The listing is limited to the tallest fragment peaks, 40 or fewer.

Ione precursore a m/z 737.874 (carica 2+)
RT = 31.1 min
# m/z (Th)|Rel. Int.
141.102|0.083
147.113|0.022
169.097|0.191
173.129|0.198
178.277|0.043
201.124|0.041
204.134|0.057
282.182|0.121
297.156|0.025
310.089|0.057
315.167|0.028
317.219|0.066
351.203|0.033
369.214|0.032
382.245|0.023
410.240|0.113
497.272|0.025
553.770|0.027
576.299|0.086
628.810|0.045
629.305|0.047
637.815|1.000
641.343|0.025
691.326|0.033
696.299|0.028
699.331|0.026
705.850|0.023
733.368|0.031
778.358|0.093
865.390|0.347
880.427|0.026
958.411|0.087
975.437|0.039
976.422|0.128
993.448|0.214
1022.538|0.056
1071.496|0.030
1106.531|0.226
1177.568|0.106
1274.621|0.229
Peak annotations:
- 141.102: PA-CO internal
- 147.113: y1
- 169.097: PA internal
- 173.129: a2
- 201.124: b2
- 204.134: y2
- 282.182: IPA internal
- 317.219: y3
- 351.203: b4-H2O
- 369.214: b4
- 410.240: PALQ internal
- 497.272: PALQS internal
- 553.770: y11 2+
- 576.299: y6
- 628.810: y13-H2O 2+
- 629.305: y13-NH3 2+
- 637.815: y13 2+
- 691.326: y7
- 778.358: y8
- 865.390: y9
- 975.437: y10-H2O
- 976.422: y10-NH3
- 993.448: y10
- 1106.531: y11
- 1177.568: y12
- 1274.621: y13
Hits:
- SIPALQSSDSGDLGK - 0.99
Chemical formula: C61H103N17O25
Theoretical neutral mass: 1473.7311 Da
Bond coverage: 11 of 14
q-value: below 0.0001
Taxon: Homo sapiens
Observed mass: 1473.733 Da

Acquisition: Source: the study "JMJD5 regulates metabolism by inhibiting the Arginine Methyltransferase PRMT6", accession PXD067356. Species in the dataset: Homo sapiens and Mus musculus. PAC digest on HILIC beads (KingFisher) with trypsin; nanoLC on 25 cm Aurora C18 column, 70 min gradient; Orbitrap Fusion Lumos, DIA mode (45 windows). The sample: genotype: JMJD5 catalytically dead mutant. The proteins underwent trypsin digestion. Instrument = Orbitrap Fusion Lumos; fragmentation = HCD.